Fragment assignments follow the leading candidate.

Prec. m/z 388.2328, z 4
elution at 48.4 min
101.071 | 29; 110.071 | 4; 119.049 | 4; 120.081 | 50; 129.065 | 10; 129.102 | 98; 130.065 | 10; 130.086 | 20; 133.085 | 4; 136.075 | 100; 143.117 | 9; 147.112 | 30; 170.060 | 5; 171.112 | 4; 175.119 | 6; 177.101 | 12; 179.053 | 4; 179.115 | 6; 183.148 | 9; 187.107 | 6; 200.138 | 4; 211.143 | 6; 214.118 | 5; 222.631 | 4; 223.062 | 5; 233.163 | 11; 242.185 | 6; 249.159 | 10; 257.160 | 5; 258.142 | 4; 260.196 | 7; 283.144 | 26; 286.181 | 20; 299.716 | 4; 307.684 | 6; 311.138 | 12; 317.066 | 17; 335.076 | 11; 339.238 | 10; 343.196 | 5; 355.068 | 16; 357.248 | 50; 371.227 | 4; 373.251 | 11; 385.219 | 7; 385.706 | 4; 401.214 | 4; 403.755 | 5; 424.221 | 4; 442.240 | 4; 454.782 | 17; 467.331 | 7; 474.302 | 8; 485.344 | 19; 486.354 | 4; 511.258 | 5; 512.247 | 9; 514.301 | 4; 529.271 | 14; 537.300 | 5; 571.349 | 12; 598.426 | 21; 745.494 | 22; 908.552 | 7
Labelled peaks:
147.112	y1
260.196	y2
357.248	y3
485.344	y4
598.426	y5
299.716	y5²⁺
745.494	y6
373.251	y6²⁺
908.552	y7
454.782	y7²⁺
129.065	b2
257.160	b3
385.219	b4
529.271	b6
129.102	y1-H2O
130.086	y1-NH3
242.185	y2-H2O
339.238	y3-H2O
467.331	y4-H2O
120.081	b3-H2O²⁺
511.258	b6-H2O
512.247	b6-NH3
101.071	a2
143.117	int(GL-CO)
171.112	int(GL)
183.148	int(PL-CO)
200.138	int(AK)
211.143	int(PL)
258.142	int(SGL)
283.144	int(YF-CO)
311.138	int(YF)
401.214	int(KQSG)
424.221	int(LYF)
136.075	immonium Y
Assignment: GAKQSGLYFIKPLK (confidence 0.99)
Modifications: none
Elemental formula: C74H120N18O18
Theoretical neutral mass: 1548.9028 Da
Matched intensity: 74%
Cleavages seen: 11 of 13
Order not shown by the fragments: G1-A2, S5-G6

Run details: Sampled organism(s): Homo sapiens. Conditions of this sample: material: ejaculated spermatozoa. Enzyme: trypsin. Fragmented by HCD.